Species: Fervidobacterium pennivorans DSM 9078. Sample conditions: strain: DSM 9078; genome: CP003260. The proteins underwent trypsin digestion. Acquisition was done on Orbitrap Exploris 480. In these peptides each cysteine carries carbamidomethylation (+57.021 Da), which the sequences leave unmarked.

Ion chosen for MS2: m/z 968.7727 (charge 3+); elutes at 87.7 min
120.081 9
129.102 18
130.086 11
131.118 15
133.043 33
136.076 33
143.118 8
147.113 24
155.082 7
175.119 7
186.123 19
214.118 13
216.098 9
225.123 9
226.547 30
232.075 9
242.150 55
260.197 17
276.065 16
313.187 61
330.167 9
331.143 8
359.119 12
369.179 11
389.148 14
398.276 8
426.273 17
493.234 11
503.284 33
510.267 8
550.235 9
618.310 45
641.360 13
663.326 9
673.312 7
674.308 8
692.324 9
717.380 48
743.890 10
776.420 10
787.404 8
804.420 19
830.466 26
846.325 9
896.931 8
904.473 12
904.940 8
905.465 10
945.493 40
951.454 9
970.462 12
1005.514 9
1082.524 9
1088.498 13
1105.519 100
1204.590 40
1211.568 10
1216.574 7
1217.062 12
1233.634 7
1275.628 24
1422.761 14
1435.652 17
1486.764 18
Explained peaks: 129.102: y(1)-18, 130.086: y(1)-17, 133.043: imm. C(cam), 136.076: imm. Y, 147.113: y(1), 216.098: int SQ, 225.123: b(2)-17, 232.075: int CA, 242.150: b(2), 260.197: y(2), 276.065: int CD, 313.187: b(3), 331.143: int CAV, 359.119: int DEN, 389.148: int CDI, 398.276: a(4), 426.273: b(4), 503.284: y(4), 618.310: y(5), 641.360: b(6), 717.380: y(6), 787.404: b(7)-17, 804.420: b(7), 830.466: y(7), 945.493: y(8), 1082.524: b(9), 1088.498: y(9)-17, 1105.519: y(9), 1204.590: y(10), 1211.568: b(10), 1275.628: y(11), 1435.652: y(12)
Best match: LQALSQYYDENGSCAVCDIVDNEIK (prob. 99%)
Theoretical neutral mass: 2903.2953 Da
Precursor error: +0.3 ppm
Intensity explained: 70%
Organism: Fervidobacterium pennivorans